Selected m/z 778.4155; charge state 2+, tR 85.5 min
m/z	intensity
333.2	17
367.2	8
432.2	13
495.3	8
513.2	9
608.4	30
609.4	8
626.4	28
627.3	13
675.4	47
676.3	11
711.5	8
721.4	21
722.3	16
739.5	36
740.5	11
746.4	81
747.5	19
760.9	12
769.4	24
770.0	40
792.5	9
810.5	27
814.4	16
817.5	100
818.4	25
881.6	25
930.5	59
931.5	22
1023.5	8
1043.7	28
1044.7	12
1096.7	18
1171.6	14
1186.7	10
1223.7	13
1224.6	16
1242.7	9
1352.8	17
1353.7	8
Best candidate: ELAAQLLAANEVEGK
Confidence in the match: firm
Modifications: none
Molecular formula: C67H114N18O24
Calculated mass: 1554.8253 Da
Error: -5.7 ppm
Intensity explained: 88%
Taxon: Prymnesium parvum
Observed mass: 1554.816 Da
Residues whose order the peaks leave open: E1-A3, N10-E11, G14-K15
Matched peaks: 333.2 -> y3, 432.2 -> y4, 675.4 -> y6, 746.4 -> y7, 817.5 -> y8, 930.5 -> y9, 1043.7 -> y10, 1171.6 -> y11, 1242.7 -> y12, 513.2 -> b5, 626.4 -> b6, 739.5 -> b7, 810.5 -> b8, 881.6 -> b9, 1223.7 -> b12, 1352.8 -> b13, 1224.6 -> y12-H2O, 367.2 -> b4-H2O, 495.3 -> b5-H2O, 608.4 -> b6-H2O, 721.4 -> b7-H2O, 792.5 -> b8-H2O, 711.5 -> a7, 1096.7 -> a11, 769.4 -> parent-H2O++, 627.3 -> b6 isotope, 676.3 -> y6 isotope, 740.5 -> b7 isotope, 747.5 -> y7 isotope, 818.4 -> y8 isotope, 931.5 -> y9 isotope, 1044.7 -> y10 isotope, 1353.7 -> b13 isotope

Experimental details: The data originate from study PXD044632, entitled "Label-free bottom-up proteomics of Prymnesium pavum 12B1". The biological material was derived from Prymnesium parvum. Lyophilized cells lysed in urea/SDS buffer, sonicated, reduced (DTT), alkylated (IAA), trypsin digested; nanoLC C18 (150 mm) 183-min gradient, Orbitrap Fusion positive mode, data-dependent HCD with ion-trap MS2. Recorded for this sample: strain: 12B1; material: lyophilized cell pellet; extract: tryptic peptides (urea/SDS lysate). Enzyme used for proteolysis: trypsin. MS2 spectra: CID, acquired on Orbitrap Fusion. Fragment tolerance: 0.5 m/z.